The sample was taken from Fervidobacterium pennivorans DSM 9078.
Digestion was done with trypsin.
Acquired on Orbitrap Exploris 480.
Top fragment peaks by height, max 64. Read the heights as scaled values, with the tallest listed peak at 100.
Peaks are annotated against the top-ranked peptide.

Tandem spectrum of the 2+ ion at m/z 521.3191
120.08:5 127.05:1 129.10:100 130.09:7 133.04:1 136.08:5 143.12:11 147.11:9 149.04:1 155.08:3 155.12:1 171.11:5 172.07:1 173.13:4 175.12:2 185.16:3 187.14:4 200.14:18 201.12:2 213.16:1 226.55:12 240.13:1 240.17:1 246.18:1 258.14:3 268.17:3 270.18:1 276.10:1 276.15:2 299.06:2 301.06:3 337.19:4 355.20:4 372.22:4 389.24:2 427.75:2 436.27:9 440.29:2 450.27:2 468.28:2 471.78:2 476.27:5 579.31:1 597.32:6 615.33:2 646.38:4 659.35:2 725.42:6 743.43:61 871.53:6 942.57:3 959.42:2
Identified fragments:
y1-18 129.10
y1-17 130.09
a2 143.12
y1 147.11
internal PG 155.08
b2 171.11
internal IS-28 173.13
internal AK 200.14
internal IS 201.12
y2-18 258.14
internal PGI 268.17
y2 276.15
internal PGIS 355.20
y7^2+ 372.22
y3 389.24
y8-17^2+ 427.75
y8^2+ 436.27
internal PGISL 468.28
y9^2+ 471.78
y4 476.27
internal PGISLE 597.32
y6 646.38
y7-18 725.42
y7 743.43
y8 871.53
y9 942.57
What it could be:
#1 VAKPGISLEK, almost certain, 99%
PTMs: none
Calculated monoisotopic mass: 1040.6230 Da
Explained intensity: 82%
Backbone bonds with an ion: 8 of 9
Source protein: Inosine-5'-monophosphate dehydrogenase (guaB, H9UAF1)
Protein positions: 179-188
Protein's organism: Fervidobacterium pennivorans
Peptide ends: one end was not made by the enzyme
Order taken from the database: G5-I6